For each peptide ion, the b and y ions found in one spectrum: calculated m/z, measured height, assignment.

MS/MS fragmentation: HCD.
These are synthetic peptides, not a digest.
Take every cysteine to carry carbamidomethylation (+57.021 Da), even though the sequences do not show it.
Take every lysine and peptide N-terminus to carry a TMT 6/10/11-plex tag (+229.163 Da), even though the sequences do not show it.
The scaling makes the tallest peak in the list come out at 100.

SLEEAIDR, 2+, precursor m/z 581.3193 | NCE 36
175.119 100 "y1"
759.409 47 "b5"
987.520 47 "b7"
688.371 38 "b4"
559.329 24 "b3"
474.267 20 "y4"
317.202 15 "b1"
603.310 12 "y5"
872.493 12 "b6"
430.286 11 "b2"
845.436 11 "y7"
732.352 6 "y6"
290.146 4 "y2"

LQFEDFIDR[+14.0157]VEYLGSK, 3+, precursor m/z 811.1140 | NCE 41
862.451 100 "b5"
343.254 81 "b1"
520.329 77 "y3"
597.856 63 "y8^2"
471.313 60 "b2"
796.477 42 "y5"
1009.519 42 "b6"
633.413 39 "y4"
785.446 38 "y11^2"
376.276 36 "y1"
1237.630 31 "b8"
925.519 30 "y6"
618.381 24 "b3"
463.308 23 "y2"
1024.588 20 "y7"
747.424 17 "b4"
842.959 12 "y12^2"
1122.603 12 "b7"
981.015 9 "y14^2"
1045.044 9 "y15^2"
704.377 8 "b9^2"

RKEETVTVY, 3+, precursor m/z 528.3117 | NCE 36
651.893 100 "b7^2"
601.369 56 "b6^2"
182.081 41 "y1"
551.835 32 "b5^2"
501.311 12 "b4^2"
701.427 11 "b8^2"
281.150 7 "y2"
436.790 5 "b3^2"
1102.662 3 "b5"
1201.730 2 "b6"
1302.778 2 "b7"
386.271 1 "b1"

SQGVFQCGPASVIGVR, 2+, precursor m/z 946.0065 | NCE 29
601.351 100 "b4"
1290.662 91 "y12"
876.478 73 "b6"
175.119 65 "y1"
748.419 64 "b5"
1446.752 62 "y14"
855.505 60 "y9"
1143.594 57 "y11"
1015.535 56 "y10"
445.261 54 "b2"
1093.530 46 "b8"
1716.894 44 "b15"
317.202 41 "b1"
331.209 41 "y3"
444.293 41 "y4"
1036.508 41 "b7"
798.483 37 "y8"
1574.811 37 "y15"
502.282 27 "b3"
1348.652 15 "b11"
1261.620 14 "b10"

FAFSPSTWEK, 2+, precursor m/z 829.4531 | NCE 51
377.239 100 "b1"
448.276 66 "b2"
595.344 21 "b3"
376.276 20 "y1"
505.318 10 "y2"
682.376 10 "b4"
691.398 4 "y3"
792.445 1 "y4"
866.461 1 "b6"

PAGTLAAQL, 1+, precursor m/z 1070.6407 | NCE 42
556.329 100 "b4"
455.282 62 "b3"
669.413 50 "b5"
398.260 49 "b2"
740.450 34 "b6"
327.223 6 "b1"
811.488 6 "b7"

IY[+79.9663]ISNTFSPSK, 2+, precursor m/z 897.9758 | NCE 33
560.361 100 "y3"
647.393 50 "y4"
343.254 45 "b1"
586.284 32 "b2"
376.276 31 "y1"
699.368 20 "b3"
794.461 20 "y5"
1096.584 19 "y8"
895.509 15 "y6"
900.443 14 "b5"
1009.552 10 "y7"
786.400 9 "b4"
463.308 8 "y2"
1209.668 6 "y9"
1452.697 6 "y10"
1001.491 5 "b6"
1235.591 5 "b8"
1148.559 3 "b7"

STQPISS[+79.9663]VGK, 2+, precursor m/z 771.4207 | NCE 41
546.308 100 "b3"
317.202 72 "b1"
418.250 71 "b2"
433.297 45 "y2"
376.276 43 "y1"
532.366 16 "y3"
756.445 15 "b5"
643.361 14 "b4"
843.477 7 "b6"

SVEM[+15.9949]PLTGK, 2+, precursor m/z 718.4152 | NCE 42
545.313 100 "b3"
317.202 79 "b1"
744.482 66 "y5"
433.297 59 "y2"
416.271 48 "b2"
534.345 48 "y3"
376.276 24 "y1"
647.429 8 "y4"
692.349 7 "b4"
891.517 1 "y6"
902.485 1 "b6"